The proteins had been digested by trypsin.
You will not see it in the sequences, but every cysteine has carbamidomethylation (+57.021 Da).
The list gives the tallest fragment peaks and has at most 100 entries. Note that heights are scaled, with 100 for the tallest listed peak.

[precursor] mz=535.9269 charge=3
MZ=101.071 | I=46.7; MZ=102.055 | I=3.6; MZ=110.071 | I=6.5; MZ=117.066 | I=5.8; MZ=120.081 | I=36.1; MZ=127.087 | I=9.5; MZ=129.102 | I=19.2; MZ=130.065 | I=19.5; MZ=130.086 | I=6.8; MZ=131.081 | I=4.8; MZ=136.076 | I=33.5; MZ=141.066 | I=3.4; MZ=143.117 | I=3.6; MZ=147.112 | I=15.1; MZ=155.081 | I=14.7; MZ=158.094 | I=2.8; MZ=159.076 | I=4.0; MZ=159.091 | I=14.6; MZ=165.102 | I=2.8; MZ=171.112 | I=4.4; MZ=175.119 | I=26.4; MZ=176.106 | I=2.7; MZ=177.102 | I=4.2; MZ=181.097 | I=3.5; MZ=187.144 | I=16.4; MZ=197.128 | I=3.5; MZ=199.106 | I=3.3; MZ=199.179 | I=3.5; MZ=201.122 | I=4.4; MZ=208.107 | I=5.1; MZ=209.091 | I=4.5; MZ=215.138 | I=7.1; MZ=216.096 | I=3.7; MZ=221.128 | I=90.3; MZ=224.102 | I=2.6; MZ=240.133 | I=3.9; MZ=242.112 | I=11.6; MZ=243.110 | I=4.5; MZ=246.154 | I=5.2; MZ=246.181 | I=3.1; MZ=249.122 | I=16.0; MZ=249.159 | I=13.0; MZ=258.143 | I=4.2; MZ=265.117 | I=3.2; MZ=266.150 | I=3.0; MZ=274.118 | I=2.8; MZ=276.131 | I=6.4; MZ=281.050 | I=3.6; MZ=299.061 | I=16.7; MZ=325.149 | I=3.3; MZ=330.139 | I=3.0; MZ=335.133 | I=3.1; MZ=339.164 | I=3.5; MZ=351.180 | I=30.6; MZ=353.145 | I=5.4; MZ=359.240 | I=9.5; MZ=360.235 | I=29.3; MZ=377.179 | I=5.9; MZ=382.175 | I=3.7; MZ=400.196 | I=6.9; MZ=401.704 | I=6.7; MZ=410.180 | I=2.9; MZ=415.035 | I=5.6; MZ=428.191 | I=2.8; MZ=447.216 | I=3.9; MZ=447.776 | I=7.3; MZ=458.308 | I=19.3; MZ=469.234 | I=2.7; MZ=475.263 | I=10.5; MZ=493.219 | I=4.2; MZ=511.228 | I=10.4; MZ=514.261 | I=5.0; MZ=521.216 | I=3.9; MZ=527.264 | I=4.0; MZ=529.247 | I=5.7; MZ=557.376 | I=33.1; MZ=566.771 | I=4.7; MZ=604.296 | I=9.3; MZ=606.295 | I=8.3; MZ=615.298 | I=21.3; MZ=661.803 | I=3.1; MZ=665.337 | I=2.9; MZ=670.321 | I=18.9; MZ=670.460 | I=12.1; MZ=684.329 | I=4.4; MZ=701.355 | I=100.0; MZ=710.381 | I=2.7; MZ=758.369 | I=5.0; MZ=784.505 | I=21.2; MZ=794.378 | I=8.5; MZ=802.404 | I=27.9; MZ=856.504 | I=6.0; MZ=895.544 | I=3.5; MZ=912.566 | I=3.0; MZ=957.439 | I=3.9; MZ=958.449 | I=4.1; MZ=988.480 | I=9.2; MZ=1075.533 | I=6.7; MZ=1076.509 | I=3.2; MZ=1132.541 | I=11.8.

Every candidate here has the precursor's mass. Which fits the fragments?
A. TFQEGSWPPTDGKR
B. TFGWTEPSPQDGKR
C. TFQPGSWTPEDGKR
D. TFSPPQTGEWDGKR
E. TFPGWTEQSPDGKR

Candidate C. b and y ions that find a matching peak: 6 for A, 4 for B, 14 for C, 5 for D and 4 for E.

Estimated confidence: firm
Fragment annotation: 175.119 (y1); 360.235 (y3); 475.263 (y4); 604.296 (y5); 701.355 (y6); 351.180 (y6 2+); 802.404 (y7); 401.704 (y7 2+); 988.480 (y8); 1132.541 (y10); 566.771 (y10 2+); 615.298 (y11 2+); 249.122 (b2); 377.179 (b3); 158.094 (y1-NH3); 684.329 (y6-NH3); 529.247 (y9-H2O 2+); 606.295 (y11-H2O 2+); 670.321 (y12-H2O 2+); 221.128 (a2); 127.087 (internal-PG-CO); 155.081 (internal-PG); 171.112 (internal-TP-CO); 181.097 (internal-TP-H2O); 199.106 (internal-TP); 224.102 (internal-PGS-H2O); 242.112 (internal-PGS); 274.118 (internal-SW); 276.131 (internal-FQ); 428.191 (internal-PGSW); 101.071 (immonium Q); 102.055 (immonium E); 120.081 (immonium F); 159.091 (immonium W)